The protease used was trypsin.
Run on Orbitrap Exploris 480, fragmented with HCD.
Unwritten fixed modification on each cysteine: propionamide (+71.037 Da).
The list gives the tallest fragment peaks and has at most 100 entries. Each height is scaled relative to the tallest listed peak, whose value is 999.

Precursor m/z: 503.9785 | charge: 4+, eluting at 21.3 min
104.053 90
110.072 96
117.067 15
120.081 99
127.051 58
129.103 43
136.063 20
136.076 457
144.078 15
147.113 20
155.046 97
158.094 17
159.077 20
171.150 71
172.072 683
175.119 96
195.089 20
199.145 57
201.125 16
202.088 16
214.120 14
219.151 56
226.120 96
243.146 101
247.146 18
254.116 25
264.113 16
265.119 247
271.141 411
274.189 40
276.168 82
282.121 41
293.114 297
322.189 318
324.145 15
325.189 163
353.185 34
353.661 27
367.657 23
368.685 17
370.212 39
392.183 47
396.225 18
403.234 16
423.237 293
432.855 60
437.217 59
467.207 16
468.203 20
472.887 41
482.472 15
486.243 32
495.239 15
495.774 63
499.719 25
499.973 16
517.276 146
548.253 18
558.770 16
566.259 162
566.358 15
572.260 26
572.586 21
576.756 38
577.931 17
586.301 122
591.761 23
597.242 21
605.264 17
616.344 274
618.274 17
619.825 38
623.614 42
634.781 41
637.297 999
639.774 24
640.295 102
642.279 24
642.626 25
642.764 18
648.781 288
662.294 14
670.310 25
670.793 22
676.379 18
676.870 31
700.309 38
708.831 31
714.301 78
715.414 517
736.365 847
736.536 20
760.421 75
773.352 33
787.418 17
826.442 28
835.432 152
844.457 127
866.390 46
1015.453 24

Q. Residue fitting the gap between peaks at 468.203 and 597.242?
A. Delta = 129.039; match: glutamate (E) (residue mass 129.043).

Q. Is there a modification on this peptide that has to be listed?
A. None.

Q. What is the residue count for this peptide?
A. It contains 15 residues.

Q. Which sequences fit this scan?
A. SGHWEHYRENMYFTR
Probability correct: 99%

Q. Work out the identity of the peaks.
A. 104.05 = imm(M); 110.07 = imm(H); 117.07 = a(2); 120.08 = imm(F); 127.05 = b(2)-H2O; 136.08 = imm(Y); 158.09 = y(1)-NH3; 175.12 = y(1); 264.11 = b(3)-H2O; 276.17 = y(2); 282.12 = b(3); 367.66 = b(6)++; 423.24 = y(3); 432.86 = b(10)+++; 468.20 = b(4); 472.89 = y(10)+++; 499.72 = prec-NH3++++; 499.97 = prec-NH3++++ M+1; 558.77 = y(8)++; 577.93 = y(12)+++; 586.30 = y(4); 591.76 = b(9)++; 597.24 = b(5); 623.61 = y(13)+++; 639.77 = b(10)-H2O++; 640.30 = y(9)++; 642.63 = y(14)+++; 648.78 = b(10)++; 700.31 = y(5)-NH3; 708.83 = y(10)++; 714.30 = b(11)++; 773.35 = y(11)++; 866.39 = y(12)++
Probable second peptide in the scan: GNVVAEDFR [z=2] - 172.07 = b(2); 271.14 = b(3); 322.19 = y(2); 370.21 = b(4); 437.22 = y(3); 566.26 = y(4); 637.30 = y(5); 736.37 = y(6); 835.43 = y(7)